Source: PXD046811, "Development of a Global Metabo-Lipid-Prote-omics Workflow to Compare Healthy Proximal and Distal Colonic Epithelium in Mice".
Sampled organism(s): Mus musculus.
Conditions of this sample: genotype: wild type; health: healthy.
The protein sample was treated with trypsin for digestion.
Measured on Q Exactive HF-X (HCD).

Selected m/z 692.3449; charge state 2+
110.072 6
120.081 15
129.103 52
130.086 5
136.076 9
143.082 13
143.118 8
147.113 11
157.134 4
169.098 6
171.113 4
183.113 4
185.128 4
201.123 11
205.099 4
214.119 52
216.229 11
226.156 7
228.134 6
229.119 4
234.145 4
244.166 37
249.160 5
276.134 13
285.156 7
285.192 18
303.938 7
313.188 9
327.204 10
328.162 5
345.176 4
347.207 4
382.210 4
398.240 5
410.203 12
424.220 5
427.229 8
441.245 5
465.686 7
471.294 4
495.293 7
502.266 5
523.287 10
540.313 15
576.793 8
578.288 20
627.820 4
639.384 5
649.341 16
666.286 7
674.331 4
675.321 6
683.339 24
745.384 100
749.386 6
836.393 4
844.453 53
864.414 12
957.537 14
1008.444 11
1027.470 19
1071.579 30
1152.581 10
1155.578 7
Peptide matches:
  EVKYDYDNLPK	0.99
Elemental formula: C63H94N14O21
Monoisotopic mass: 1382.6718 Da
Mass error: +2.5 ppm
Share of listed intensity explained: 29%
Cleavages seen: 8 of 10
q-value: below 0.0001
Order not fixed by the main ion series: Y6-D7, N8-L9
Identified fragments:
147.113	y1
244.166	y2
471.294	y4
749.386	y6
864.414	y7
1027.470	y8
1155.578	y9
578.288	y9²⁺
627.820	y10²⁺
229.119	b2
129.103	y1-H2O
130.086	y1-NH3
226.156	y2-H2O
502.266	b4-H2O
201.123	a2
683.339	prec-H2O²⁺
136.076	Imm-Y